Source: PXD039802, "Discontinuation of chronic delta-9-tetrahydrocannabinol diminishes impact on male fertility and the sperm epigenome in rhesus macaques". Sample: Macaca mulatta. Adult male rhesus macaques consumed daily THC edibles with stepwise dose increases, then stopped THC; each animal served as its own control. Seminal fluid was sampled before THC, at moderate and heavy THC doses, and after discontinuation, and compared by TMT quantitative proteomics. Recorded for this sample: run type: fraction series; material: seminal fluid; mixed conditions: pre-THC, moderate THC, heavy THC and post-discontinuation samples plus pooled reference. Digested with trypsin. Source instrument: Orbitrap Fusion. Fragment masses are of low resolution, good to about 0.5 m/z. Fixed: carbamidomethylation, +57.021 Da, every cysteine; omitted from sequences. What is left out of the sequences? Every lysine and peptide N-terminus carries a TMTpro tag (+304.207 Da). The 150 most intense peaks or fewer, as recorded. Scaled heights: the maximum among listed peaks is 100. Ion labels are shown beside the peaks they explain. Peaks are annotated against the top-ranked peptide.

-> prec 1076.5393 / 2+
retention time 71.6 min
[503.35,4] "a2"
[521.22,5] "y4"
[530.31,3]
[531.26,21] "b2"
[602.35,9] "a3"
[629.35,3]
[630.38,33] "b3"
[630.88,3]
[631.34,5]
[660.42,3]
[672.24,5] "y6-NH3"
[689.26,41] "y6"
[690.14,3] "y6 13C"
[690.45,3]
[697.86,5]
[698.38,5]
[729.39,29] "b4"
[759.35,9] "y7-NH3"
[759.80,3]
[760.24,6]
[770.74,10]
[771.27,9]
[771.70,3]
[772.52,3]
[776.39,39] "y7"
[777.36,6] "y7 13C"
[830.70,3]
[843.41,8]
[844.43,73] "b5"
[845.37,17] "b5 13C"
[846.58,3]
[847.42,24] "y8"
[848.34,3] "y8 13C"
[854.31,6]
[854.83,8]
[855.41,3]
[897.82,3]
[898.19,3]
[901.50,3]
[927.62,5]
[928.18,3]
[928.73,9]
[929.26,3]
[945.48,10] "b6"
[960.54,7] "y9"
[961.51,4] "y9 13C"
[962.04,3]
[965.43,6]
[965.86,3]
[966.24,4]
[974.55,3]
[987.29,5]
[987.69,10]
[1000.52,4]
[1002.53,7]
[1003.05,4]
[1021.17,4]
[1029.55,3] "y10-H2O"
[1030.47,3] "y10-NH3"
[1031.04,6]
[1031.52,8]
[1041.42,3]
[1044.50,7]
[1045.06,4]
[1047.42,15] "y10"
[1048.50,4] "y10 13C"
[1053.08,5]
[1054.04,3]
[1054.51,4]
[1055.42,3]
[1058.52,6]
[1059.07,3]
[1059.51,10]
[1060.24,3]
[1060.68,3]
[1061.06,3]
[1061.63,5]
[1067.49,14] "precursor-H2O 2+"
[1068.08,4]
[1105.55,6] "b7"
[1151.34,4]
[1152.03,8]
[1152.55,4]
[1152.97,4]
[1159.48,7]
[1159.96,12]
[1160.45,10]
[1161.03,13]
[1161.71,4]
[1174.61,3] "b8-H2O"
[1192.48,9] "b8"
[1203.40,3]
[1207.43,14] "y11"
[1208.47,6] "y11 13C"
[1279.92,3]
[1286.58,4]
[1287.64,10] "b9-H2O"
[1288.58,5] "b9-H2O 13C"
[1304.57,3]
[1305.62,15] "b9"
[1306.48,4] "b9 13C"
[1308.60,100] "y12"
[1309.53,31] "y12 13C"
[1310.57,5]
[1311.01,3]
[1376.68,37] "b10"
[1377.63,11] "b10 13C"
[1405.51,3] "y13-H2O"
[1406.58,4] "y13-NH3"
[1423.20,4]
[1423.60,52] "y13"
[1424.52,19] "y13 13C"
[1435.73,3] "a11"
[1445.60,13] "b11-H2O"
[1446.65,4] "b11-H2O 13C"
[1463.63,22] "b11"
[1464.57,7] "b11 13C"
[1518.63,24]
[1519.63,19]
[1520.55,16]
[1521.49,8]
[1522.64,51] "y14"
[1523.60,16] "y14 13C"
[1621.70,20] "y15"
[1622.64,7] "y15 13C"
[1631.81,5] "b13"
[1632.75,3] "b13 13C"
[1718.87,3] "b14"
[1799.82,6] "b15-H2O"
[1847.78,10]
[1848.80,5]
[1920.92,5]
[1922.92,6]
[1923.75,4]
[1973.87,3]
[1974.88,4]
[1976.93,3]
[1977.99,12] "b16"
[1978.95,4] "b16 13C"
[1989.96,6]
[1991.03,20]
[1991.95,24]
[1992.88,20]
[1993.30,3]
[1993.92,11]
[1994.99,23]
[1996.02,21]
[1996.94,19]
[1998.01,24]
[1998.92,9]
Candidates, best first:
1. PEVVDTCSLASPASVCR - 99%
Modified residues: only the fixed ones | Elemental formula: C83[13C]7H151N23[15N]2O31S2 | Calculated monoisotopic mass: 2151.0625 Da | Precursor mass error: +0.7 ppm | Explained intensity: 58% | Backbone bonds with an ion: 13 of 16 | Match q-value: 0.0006 | Residues whose order the peaks leave open: P1-E2, P12-A13, V15-C16